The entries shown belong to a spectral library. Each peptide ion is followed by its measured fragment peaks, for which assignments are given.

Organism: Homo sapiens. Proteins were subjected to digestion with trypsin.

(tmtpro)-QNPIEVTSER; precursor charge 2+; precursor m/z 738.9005
102.055	4	immonium E
112.087	11	immonium R-NH3
116.071	9	?
158.092	14	y(1)-NH3
175.119	100	y(1)
183.149	16	int PI-CO
201.115	3	?
211.144	8	int PI
217.082	12	int SE
228.249	5	?
230.170	28	?
232.170	6	?
269.124	6	?
287.135	8	y(2)-NH3
304.161	8	y(2)
305.214	22	tag ion
308.689	6	?
322.240	4	?
322.688	23	?
325.187	10	int NPI
340.187	30	int PIE
356.158	7	?
356.719	6	?
365.232	11	?
374.166	12	y(3)-NH3
379.230	10	?
391.194	20	y(3)
405.278	24	a(1)
433.273	67	b(1)
439.255	17	int PIEV
454.230	17	int NPIE
475.216	8	y(4)-NH3
492.240	14	y(4)
519.320	15	a(2)
522.292	4	?
540.303	3	int PIEVT
547.316	92	b(2)
553.299	10	?
591.310	62	y(5)
644.368	9	b(3)
720.352	17	y(6)
729.460	10	a(4)
730.390	12	precursor-NH3(2+)
757.451	22	b(4)
833.434	6	y(7)
858.499	3	a(5)
886.496	39	b(5)
912.475	4	y(8)-H2O
913.462	9	y(8)-NH3
930.489	74	y(8)
985.563	9	b(6)
1027.505	21	y(9)-NH3
1044.533	40	y(9)
1172.595	3	?
1229.616	4	?
1244.628	9	?
1247.631	16	?
1271.636	4	?
1276.645	7	?
1298.644	19	?
1315.661	62	?
1319.671	78	?
1347.662	6	?
1349.676	7	?
Match confidence: 0.99

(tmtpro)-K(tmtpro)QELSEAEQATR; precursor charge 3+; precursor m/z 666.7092
101.071	15	immonium Q
102.055	12	immonium E
112.087	17	immonium R-NH3
116.071	10	?
144.077	7	?
158.092	27	y(1)-NH3
173.092	8	int AT
173.149	11	?
175.119	100	y(1)
201.087	10	int EA
217.082	7	int SE
230.170	67	?
232.177	14	?
240.098	10	int QE-H2O
258.108	11	int QE
259.140	23	y(2)-NH3
276.167	13	y(2)
305.214	28	tag ion
322.241	10	?
329.145	10	int AEQ
330.178	9	y(3)-NH3
347.203	16	y(3)
388.288	14	?
457.251	10	y(4)-H2O
458.234	12	y(4)-NH3
475.262	77	y(4)
577.379	7	?
582.398	13	?
604.305	13	y(5)
675.342	66	y(6)
709.522	15	a(1)
737.516	17	b(1)
804.384	16	y(7)
865.573	9	b(2)
891.416	45	y(8)
918.991	8	?
966.622	12	a(3)
994.617	40	b(3)
1004.501	49	y(9)
1079.707	7	a(4)
1107.702	20	b(4)
1115.526	7	y(10)-H2O
1133.542	24	y(10)
1176.724	7	b(5)-H2O
1194.734	12	b(5)
1243.591	7	y(11)-H2O
1261.603	35	y(11)
1295.783	8	a(6)
1323.776	39	b(6)
1394.813	27	b(7)
1523.855	23	b(8)
1611.820	8	?
1613.826	9	?
1664.840	9	?
1670.851	18	?
1675.838	12	?
1677.838	44	?
1681.857	26	?
1683.852	32	?
1687.876	75	?
1693.908	8	?
1715.867	8	?
1768.950	10	?
1837.974	35	?
Match confidence: 0.99

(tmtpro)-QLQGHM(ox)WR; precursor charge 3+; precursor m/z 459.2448
101.071	18	immonium Q
110.072	52	immonium H
112.087	3	immonium R-NH3
116.071	2	?
118.062	2	?
120.069	3	?
136.076	4	?
143.118	6	?
158.092	6	y(1)-NH3
167.093	10	int GH-CO
169.134	4	?
175.119	23	y(1)
177.102	3	?
178.061	3	?
186.087	2	int QG
195.088	12	int GH
197.128	2	?
203.143	7	?
217.140	4	?
221.103	4	?
230.170	5	?
248.194	4	?
270.123	4	?
278.125	10	?
305.214	18	tag ion
306.119	6	?
319.661	2	?
322.241	19	?
344.172	7	y(2)-NH3
361.198	14	y(2)
388.252	3	?
388.288	4	?
389.156	4	?
402.200	3	?
405.278	17	a(1)
420.754	6	?
427.209	4	?
432.270	2	?
433.273	100	b(1)
444.235	29	y(3)-CH4SO
451.320	3	?
501.335	4	?
508.234	4	y(3)
518.363	6	a(2)
546.357	19	b(2)
563.385	3	?
564.267	3	?
581.294	24	y(4)-CH4SO
603.278	4	?
621.288	2	?
638.316	36	y(5)-CH4SO
645.290	4	y(4)
674.415	6	b(3)
702.314	4	y(5)
714.410	2	b(4)-NH3
731.436	7	b(4)
748.364	2	?
749.348	16	?
766.374	13	y(6)-CH4SO
823.473	5	?
833.416	3	?
879.458	9	y(7)-CH4SO
925.518	2	?
1311.725	2	?
Match confidence: 0.99

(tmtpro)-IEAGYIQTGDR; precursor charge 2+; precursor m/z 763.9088
101.071	7	immonium Q
112.087	13	immonium R-NH3
115.087	5	?
116.071	7	?
136.076	27	immonium Y
158.092	17	y(1)-NH3
173.150	4	?
175.119	100	y(1)
212.103	5	int QT-H2O
230.114	6	int QT
230.170	24	?
232.177	5	?
242.150	6	int IQ
255.109	4	?
269.124	3	?
273.119	8	y(2)-NH3
292.129	7	int AGY
305.215	28	tag ion
312.131	3	?
330.141	8	y(3)-NH3
347.168	11	y(3)
375.166	7	?
390.303	29	a(1)
393.176	6	?
402.161	4	int QTGD
405.213	6	int YIQ
413.178	4	?
418.298	33	b(1)
421.172	6	int EAGY
431.188	10	y(4)-NH3
448.215	13	y(4)
488.248	4	?
498.230	4	?
506.259	4	int YIQT
516.244	4	?
534.254	5	?
547.341	22	b(2)
559.247	9	y(5)-NH3
576.274	8	y(5)
618.378	11	b(3)
675.400	33	b(4)
689.358	9	y(6)
754.902	3	precursor-H2O(2+)
810.467	14	a(5)
838.464	40	b(5)
852.420	5	y(7)
909.442	15	y(8)
951.548	14	b(6)
980.479	49	y(9)
1091.509	6	y(10)-H2O
1109.522	33	y(10)
1197.578	4	?
1222.603	8	?
1279.625	7	?
1297.648	15	?
1327.670	3	?
1349.657	10	?
1351.663	17	?
1354.672	35	?
1366.677	18	?
1367.677	42	?
1371.696	85	?
1396.681	6	?
1400.695	6	?
Match confidence: 0.99

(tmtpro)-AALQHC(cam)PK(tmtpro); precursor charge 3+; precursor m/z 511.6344
101.071	9	immonium Q
110.072	100	immonium H
111.074	4	immonium H iso1
155.093	12	?
175.119	3	?
213.069	1	?
220.119	1	?
221.103	5	?
230.170	7	?
232.177	2	?
248.114	1	?
249.098	3	?
266.125	2	int QH
270.102	2	int HC(cam)-CO
281.071	2	?
298.097	5	int HC(cam)
305.215	8	tag ion
319.210	1	?
345.700	1	?
348.257	3	a(1)
376.252	16	b(1)
388.235	2	?
388.288	6	?
419.293	3	a(2)
421.762	3	?
446.285	1	?
447.289	44	b(2)
451.320	19	y(1)
461.304	1	?
532.378	5	a(3)
547.369	2	?
548.373	50	y(2)
560.373	39	b(3)
577.399	9	?
660.437	7	a(4)
688.432	43	b(4)
708.403	5	y(3)
780.471	3	?
797.497	2	a(5)
807.482	1	b(5)-H2O
825.490	6	b(5)
850.454	1	?
862.454	1	?
867.473	3	?
957.530	2	?
1224.629	1	?
Match confidence: 0.99

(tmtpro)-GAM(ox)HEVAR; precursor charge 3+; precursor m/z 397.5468
102.055	2	immonium E
108.056	2	?
110.072	100	immonium H
112.087	5	immonium R-NH3
113.071	2	?
114.066	3	?
115.087	3	?
116.071	4	?
118.062	2	?
120.069	5	?
136.075	2	?
151.096	2	?
158.093	10	y(1)-NH3
171.108	2	?
175.119	36	y(1)
176.075	2	?
186.117	2	?
193.114	4	?
201.127	3	?
221.104	4	?
229.114	2	?
229.130	9	y(2)-NH3
230.170	4	?
232.137	2	?
239.114	3	int HE-CO
246.156	10	y(2)
249.096	2	int HE-H2O
267.109	8	int HE
272.172	3	?
276.227	2	?
288.156	3	?
300.183	4	?
305.215	4	tag ion
311.152	2	?
339.155	2	?
345.193	3	?
345.225	30	y(3)
347.686	3	?
348.167	3	int HEV-H2O
350.137	2	?
359.184	2	b(4)(2+)
362.237	20	b(1)
366.177	2	int HEV
383.198	2	?
391.710	8	?
399.235	4	?
405.279	13	a(2)
433.273	57	b(2)
434.298	2	?
451.321	3	?
456.257	8	y(4)-H2O
457.239	2	y(4)-NH3
474.268	45	y(4)
488.316	4	?
490.296	3	?
516.311	29	b(3)-CH4SO
580.309	8	b(3)
611.327	38	y(5)
625.375	12	?
653.370	6	b(4)-CH4SO
694.364	9	y(6)-CH4SO
765.402	4	y(7)-CH4SO
822.422	8	?
1126.629	6	?
Match confidence: 0.99